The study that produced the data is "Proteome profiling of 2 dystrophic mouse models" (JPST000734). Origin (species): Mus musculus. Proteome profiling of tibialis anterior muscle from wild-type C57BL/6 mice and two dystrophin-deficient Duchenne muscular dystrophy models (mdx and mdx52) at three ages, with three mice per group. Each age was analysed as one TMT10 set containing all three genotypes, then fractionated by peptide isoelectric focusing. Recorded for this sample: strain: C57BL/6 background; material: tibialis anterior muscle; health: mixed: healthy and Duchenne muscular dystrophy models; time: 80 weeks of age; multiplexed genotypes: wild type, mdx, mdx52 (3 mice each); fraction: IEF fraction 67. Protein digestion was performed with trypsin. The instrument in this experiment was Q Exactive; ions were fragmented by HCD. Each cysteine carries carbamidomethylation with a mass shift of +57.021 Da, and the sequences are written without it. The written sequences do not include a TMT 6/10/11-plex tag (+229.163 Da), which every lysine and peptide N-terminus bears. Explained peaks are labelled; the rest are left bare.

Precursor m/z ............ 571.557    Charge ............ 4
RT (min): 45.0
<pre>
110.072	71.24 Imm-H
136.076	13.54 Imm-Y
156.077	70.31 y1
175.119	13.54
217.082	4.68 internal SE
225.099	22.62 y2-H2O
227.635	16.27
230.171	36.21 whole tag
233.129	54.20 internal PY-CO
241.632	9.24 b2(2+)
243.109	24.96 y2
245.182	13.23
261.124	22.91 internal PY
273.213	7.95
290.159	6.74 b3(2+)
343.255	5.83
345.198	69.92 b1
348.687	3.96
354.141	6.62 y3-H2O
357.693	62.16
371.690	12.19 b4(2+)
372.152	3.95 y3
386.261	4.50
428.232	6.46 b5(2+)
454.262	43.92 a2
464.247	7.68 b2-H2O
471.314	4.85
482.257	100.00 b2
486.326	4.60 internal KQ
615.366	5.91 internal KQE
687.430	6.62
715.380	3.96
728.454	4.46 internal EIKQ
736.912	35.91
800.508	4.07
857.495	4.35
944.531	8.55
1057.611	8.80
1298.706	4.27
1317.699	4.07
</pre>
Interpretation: DHPYISEIKQEIESH
Posterior probability: 99%
Not ruled out: none found
Modifications: only the fixed ones
Elemental formula: C96[13C]8H161N23[15N]2O32
Calculated monoisotopic mass: 2282.1949 Da
Bond coverage: 8 of 14
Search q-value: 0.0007
From protein: N-lysine methyltransferase SMYD2 (Smyd2, Q8R5A0)
Organism: Mus musculus
Precursor neutral mass: 2282.199 Da
Residues the ladder does not order: S6-I12